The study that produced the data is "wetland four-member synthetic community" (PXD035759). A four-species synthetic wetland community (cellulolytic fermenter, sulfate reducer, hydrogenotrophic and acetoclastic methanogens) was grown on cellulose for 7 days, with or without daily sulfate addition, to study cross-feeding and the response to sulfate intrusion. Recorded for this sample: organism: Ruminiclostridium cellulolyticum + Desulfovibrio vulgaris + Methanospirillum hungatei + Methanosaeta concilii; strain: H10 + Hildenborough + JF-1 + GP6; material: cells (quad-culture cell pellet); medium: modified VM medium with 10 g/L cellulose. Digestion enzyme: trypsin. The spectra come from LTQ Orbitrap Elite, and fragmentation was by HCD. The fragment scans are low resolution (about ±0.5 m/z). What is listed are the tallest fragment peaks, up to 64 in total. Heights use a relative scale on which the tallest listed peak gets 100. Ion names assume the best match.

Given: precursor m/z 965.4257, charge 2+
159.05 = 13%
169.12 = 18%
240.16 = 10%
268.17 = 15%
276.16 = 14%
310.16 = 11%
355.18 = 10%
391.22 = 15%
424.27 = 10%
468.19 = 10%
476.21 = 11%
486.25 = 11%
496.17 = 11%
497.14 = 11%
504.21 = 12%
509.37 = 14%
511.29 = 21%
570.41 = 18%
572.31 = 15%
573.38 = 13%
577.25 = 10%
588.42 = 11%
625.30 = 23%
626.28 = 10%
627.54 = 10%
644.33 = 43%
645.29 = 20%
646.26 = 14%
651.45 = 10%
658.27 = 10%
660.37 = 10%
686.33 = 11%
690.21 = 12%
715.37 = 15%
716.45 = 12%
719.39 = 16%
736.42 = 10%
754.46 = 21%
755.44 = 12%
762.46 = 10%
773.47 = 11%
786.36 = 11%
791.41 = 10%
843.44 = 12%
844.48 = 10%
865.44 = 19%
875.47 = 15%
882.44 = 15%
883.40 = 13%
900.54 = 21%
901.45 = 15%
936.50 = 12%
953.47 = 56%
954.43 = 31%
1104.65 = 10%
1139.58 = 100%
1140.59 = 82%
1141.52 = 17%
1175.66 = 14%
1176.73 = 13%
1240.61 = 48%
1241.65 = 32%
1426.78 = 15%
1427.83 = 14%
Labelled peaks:
310.16 → y2+ +YK
424.27 → y3+ +N
511.29 → y4+ +S
625.30 → y5+ +N
754.46 → y6+ +E
882.44 → y7+ +Q
953.47 → y8+ +A
1139.58 → y9+ +W
570.41 → y9++
1240.61 → y10+ +T
1426.78 → y11+ +W
504.21 → b5+
690.21 → b6+ +W
791.41 → b7+ +T
865.44 → y7-NH3+
486.25 → b5-H2O+
773.47 → b7-H2O+
476.21 → a5+
159.05 → imm(W)
626.28 → y5+ M+1
755.44 → y6+ M+1
954.43 → y8+ M+1
1140.59 → y9+ M+1
1241.65 → y10+ M+1
1427.83 → y11+ M+1
Rank 1: IGMSDWTWAQENSNYK
Probability: 99%
Next best: none found
Molecular formula: C85H120N22O28S | Matched intensity: 54% | Bond coverage: 10 of 15 | Residues the ladder does not order: I1-D5, Y15-K16